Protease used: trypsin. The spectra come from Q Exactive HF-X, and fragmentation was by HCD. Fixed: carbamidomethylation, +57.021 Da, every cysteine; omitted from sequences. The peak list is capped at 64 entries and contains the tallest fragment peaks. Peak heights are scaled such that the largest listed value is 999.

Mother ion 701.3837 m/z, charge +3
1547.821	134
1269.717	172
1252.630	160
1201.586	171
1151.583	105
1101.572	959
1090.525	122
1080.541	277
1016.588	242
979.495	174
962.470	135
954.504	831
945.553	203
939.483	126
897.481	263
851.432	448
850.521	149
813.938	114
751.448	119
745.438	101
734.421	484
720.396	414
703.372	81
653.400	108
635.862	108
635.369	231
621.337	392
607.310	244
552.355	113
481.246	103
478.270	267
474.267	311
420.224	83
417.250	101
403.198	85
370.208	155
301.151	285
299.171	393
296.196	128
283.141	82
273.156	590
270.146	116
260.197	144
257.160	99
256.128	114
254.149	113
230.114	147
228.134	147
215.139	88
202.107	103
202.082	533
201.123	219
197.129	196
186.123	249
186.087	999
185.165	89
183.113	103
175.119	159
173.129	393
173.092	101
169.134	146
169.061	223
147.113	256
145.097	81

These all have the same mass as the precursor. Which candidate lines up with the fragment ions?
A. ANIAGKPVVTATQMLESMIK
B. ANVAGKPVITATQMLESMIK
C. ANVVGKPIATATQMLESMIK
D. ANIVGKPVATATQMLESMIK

Answer: A
Matching the b and y ions to the spectrum gives 16 for A, 12 for B, 12 for C and 13 for D.

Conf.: very strong
Peak assignments: y1 = 147.11 | b2-NH3 = 169.06 | b2 = 186.09 | int. AGK = 257.16 | y2 = 260.20 | int. PVV = 296.20 | b3 = 299.17 | b4 = 370.21 | b9-NH3^2 = 417.25 | y4 = 478.27 | y8-H2O^2 = 481.25 | y5 = 607.31 | y6-NH3 = 703.37 | y6 = 720.40 | b8-NH3 = 734.42 | b8 = 751.45 | b9 = 850.52 | y7 = 851.43 | y8-NH3 = 962.47 | y8 = 979.50 | y9 = 1080.54 | y10 = 1151.58 | y11 = 1252.63 | y14 = 1547.82
Apparently also in the isolation window: SGGVFGYLFGGGGVK (2+, m/z 701.36): b3 = 202.08 | b4 = 301.15 | y6 = 474.27 | y7 = 621.34 | y9 = 897.48 | y10 = 954.50 | y11 = 1101.57